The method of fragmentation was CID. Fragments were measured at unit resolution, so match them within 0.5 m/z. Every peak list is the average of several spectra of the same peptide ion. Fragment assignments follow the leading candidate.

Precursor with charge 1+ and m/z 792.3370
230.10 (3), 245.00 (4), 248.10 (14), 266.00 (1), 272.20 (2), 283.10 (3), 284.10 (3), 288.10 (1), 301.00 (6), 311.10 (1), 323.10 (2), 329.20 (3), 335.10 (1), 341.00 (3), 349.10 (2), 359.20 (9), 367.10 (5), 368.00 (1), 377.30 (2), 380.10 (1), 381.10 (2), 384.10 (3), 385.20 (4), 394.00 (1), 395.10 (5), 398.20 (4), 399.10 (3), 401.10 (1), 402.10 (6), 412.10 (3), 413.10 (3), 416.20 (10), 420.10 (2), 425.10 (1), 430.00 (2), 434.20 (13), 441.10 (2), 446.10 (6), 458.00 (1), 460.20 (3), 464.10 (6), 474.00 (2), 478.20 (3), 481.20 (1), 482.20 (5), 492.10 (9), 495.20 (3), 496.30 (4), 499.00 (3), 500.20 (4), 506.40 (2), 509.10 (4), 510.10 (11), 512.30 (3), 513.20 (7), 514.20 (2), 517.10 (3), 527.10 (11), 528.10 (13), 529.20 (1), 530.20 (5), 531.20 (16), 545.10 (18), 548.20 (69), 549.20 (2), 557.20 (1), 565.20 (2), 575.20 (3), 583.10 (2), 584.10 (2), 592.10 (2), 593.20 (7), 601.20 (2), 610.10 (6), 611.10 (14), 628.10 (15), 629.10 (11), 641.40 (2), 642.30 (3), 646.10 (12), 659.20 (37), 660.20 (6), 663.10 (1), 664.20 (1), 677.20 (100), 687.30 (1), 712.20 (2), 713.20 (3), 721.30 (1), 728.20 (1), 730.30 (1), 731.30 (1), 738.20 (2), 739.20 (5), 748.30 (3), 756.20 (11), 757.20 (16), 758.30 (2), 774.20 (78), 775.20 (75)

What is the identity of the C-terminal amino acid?
Lysine, K.

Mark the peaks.
  248.10 y2
  359.20 y3-H2O or b3
  416.20 y4-H2O or b4
  434.20 y4
  527.10 b5-H2O
  531.20 y5-NH3
  545.10 b5
  548.20 y5
  549.20 y5+i
  628.10 b6-H2O
  646.10 b6
  659.20 y6-H2O
  660.20 y6-H2O+i
  677.20 y6
  774.20 p-H2O

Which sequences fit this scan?
  DENGETK	0.99

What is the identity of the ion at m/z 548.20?
The ion y5 gives the peak at m/z 548.20; it corresponds to the last 5 residues (NGETK), charge 1+.

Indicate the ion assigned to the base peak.
mz=677.20; ion=y6; description=the last 6 residues (ENGETK), charge 1+

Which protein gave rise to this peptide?
DNA-binding protein H-NS (hns, P0ACF8), residues 101 to 107.